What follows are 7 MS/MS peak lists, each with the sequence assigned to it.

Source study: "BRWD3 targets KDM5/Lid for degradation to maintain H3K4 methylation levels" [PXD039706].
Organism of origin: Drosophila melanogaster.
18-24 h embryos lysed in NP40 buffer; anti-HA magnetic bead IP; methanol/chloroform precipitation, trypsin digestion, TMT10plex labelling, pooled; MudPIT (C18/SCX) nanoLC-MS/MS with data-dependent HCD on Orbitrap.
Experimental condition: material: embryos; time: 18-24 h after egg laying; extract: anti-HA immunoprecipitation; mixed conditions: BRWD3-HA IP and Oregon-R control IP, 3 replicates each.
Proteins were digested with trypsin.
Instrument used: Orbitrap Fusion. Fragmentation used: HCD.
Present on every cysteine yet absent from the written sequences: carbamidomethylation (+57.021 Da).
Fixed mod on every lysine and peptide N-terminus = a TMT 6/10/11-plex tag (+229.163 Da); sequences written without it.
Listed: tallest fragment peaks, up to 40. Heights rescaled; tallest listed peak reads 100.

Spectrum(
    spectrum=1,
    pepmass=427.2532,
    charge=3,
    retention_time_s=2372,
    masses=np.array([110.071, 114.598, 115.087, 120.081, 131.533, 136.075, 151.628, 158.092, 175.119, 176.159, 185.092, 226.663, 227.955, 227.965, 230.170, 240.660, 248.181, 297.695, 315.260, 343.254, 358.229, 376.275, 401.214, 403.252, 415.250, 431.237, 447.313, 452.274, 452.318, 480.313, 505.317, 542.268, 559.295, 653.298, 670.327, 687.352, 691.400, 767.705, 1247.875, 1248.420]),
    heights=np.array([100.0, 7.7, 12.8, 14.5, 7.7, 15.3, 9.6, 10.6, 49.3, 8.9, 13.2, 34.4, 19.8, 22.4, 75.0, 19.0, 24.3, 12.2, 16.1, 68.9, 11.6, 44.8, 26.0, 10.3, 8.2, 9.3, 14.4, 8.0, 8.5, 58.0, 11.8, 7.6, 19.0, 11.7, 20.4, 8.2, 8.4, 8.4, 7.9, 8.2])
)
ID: LHLQQQQR 0.99
Taxon: Drosophila melanogaster
Identified fragments: {"imm. H": 110.07, "y1-NH3": 158.09, "y1": 175.12, "tag ion": 230.17, "b2++": 240.66, "a1": 315.26, "b1": 343.25, "y3": 431.24, "a2": 452.32, "b2": 480.31, "y4-NH3": 542.27, "y4": 559.30, "y5-NH3": 670.33, "y5": 687.35}

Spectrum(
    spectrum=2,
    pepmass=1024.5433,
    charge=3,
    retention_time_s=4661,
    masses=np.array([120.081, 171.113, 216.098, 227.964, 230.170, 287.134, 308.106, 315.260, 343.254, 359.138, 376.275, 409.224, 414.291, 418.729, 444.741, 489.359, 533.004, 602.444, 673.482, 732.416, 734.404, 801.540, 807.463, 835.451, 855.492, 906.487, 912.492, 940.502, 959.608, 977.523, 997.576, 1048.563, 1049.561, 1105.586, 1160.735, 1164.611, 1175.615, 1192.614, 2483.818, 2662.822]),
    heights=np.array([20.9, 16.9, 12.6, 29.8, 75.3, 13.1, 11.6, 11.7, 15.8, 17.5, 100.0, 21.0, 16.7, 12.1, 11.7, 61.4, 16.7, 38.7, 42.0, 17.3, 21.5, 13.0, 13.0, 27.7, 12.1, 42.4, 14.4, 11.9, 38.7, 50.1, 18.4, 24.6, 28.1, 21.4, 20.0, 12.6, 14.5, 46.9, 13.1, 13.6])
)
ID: LYNNTAAAGSPTCFNTSLGTQALLK 0.99
Taxon: Drosophila melanogaster
Identified fragments: {"imm. F": 120.08, "LG internal": 171.11, "NT internal": 216.10, "tag ion": 230.17, "NTA internal": 287.13, "CF internal": 308.11, "a1": 315.26, "b1": 343.25, "PTC internal": 359.14, "y1": 376.28, "y2": 489.36, "y3": 602.44, "y4": 673.48, "b4": 734.40, "y5": 801.54, "b5": 835.45, "b6": 906.49, "y15++": 940.50, "y7": 959.61, "b7": 977.52, "b8": 1048.56, "b8 iso1": 1049.56, "b9": 1105.59, "b10": 1192.61}

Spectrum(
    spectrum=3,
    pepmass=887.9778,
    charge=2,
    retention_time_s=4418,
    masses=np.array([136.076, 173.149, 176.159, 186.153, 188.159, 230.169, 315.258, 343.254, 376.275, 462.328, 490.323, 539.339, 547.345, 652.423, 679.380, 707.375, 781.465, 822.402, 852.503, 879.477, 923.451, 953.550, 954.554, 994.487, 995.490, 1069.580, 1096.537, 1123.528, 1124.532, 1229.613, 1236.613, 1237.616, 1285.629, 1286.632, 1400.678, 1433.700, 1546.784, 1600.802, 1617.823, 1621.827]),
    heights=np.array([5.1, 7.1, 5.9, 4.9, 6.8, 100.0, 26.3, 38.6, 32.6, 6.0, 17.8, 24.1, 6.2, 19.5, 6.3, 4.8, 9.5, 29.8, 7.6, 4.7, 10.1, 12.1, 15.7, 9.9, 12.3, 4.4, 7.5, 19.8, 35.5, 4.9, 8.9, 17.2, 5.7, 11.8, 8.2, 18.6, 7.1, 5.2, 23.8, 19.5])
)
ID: LFGCDTAELYK 0.99
Identified fragments: {"imm. Y": 136.08, "tag ion": 230.17, "a1": 315.26, "b1": 343.25, "y1": 376.28, "a2": 462.33, "b2": 490.32, "y2": 539.34, "b3": 547.35, "y3": 652.42, "a4": 679.38, "b4": 707.38, "y4": 781.47, "b5": 822.40, "y5": 852.50, "b6": 923.45, "y6": 953.55, "b7": 994.49, "b7 iso1": 995.49, "b8": 1123.53, "b9": 1236.61, "y9": 1285.63}

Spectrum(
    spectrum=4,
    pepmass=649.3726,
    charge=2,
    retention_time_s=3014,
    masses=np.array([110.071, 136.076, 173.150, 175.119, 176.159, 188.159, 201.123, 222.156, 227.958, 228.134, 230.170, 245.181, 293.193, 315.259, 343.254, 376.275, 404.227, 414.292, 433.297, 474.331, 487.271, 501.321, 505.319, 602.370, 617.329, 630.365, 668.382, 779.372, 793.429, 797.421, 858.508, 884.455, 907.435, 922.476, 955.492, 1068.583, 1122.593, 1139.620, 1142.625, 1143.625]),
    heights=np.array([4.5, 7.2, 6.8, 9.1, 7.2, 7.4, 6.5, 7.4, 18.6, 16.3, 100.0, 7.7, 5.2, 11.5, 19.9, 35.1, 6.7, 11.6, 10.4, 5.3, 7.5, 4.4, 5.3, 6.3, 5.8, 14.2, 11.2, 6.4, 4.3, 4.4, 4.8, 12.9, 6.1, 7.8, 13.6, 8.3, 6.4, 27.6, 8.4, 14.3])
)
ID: IASEYEK 0.99
Taxon: Drosophila melanogaster
Identified fragments: {"imm. Y": 136.08, "tag ion": 230.17, "a1": 315.26, "b1": 343.25, "y1": 376.28, "b2": 414.29, "b3": 501.32, "y2": 505.32, "a4": 602.37, "b4": 630.37, "y3": 668.38, "b5": 793.43, "y4": 797.42, "y5": 884.46, "b6": 922.48, "y6": 955.49}

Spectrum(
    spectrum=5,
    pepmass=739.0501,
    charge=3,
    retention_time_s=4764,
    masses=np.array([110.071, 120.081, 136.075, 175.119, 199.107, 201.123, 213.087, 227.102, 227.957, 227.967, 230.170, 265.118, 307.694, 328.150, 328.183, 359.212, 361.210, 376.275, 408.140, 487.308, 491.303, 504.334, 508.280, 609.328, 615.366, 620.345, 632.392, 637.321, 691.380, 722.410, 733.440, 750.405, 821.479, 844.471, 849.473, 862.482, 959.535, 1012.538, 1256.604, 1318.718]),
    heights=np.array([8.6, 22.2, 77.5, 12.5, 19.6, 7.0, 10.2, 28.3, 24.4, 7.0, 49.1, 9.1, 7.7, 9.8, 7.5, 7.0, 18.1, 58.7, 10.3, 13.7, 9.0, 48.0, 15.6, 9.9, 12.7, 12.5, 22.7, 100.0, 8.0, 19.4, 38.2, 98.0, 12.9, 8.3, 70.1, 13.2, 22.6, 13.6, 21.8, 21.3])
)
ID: MFEIVYEDPETQQK 0.99
Identified fragments: {"imm. F": 120.08, "imm. Y": 136.08, "PE-CO internal": 199.11, "DP internal": 213.09, "PE internal": 227.10, "tag ion": 230.17, "PET internal": 328.15, "b1": 361.21, "y1": 376.28, "YED internal": 408.14, "y2-NH3": 487.31, "y2": 504.33, "b2": 508.28, "a3": 609.33, "y3-NH3": 615.37, "y3": 632.39, "b3": 637.32, "a4": 722.41, "y4": 733.44, "b4": 750.41, "a5": 821.48, "y5-H2O": 844.47, "b5": 849.47, "y5": 862.48, "y6": 959.54, "b6": 1012.54, "b8": 1256.60}

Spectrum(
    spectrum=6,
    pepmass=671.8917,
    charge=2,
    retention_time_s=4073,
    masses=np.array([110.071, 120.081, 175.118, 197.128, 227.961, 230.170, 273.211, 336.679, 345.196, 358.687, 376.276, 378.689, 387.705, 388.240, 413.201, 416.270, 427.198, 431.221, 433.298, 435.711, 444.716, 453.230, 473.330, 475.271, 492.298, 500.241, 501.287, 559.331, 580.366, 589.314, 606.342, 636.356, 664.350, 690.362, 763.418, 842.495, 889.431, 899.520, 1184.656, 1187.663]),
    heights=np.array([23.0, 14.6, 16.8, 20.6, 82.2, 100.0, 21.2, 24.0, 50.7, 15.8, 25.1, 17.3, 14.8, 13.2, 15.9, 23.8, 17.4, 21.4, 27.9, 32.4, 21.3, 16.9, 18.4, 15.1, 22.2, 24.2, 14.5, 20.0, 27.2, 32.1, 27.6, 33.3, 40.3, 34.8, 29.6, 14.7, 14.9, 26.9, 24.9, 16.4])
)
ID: DVGYVFGK 0.99
Taxon: Drosophila melanogaster
Identified fragments: {"imm. F": 120.08, "tag ion": 230.17, "b1": 345.20, "y1": 376.28, "a2": 416.27, "y2": 433.30, "b3": 501.29, "y3": 580.37, "a4": 636.36, "b4": 664.35, "b5": 763.42, "y5": 842.50, "y6": 899.52}

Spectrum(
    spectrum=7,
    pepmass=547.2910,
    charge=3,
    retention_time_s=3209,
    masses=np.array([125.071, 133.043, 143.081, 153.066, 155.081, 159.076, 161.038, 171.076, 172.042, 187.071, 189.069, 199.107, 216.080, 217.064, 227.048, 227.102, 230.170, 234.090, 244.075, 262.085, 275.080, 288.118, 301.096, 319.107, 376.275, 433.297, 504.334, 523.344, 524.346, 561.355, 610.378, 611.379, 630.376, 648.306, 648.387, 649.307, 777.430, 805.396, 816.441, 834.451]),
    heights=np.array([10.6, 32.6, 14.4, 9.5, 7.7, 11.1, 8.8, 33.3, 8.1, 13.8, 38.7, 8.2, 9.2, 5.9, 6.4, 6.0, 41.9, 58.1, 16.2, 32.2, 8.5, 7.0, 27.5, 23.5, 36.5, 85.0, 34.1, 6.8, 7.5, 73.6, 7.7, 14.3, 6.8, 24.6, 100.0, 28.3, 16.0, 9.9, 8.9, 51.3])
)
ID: SESDVGPESFK 0.90
Identified fragments: {"tag ion": 230.17, "y1": 376.28, "y2": 523.34, "y3": 610.38, "b4": 648.31}